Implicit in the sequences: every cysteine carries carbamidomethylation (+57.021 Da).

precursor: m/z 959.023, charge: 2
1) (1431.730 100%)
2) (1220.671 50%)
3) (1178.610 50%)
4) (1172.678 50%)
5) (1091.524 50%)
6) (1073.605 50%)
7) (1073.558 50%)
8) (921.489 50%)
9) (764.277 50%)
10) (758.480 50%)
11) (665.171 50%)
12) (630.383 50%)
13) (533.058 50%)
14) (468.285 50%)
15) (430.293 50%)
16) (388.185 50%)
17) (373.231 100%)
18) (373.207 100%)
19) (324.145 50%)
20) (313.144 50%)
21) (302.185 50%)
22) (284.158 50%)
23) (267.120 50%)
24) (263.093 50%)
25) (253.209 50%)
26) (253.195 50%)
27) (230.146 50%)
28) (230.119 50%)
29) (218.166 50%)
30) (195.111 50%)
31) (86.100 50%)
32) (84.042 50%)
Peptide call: TSIAISDGVSVEQAEVLAK
Confidence in the match: 0.60
Precursor neutral mass: 1916.031 Da
Peak labels:
- 373.207: b4
- 1431.730: y14
- 284.158: b3-18
- 468.285: b5-18
- 630.383: y6
- 1073.605: y10

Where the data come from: Conditions of this sample: organism: Helicobacter pylori. Cleavage enzyme: trypsin.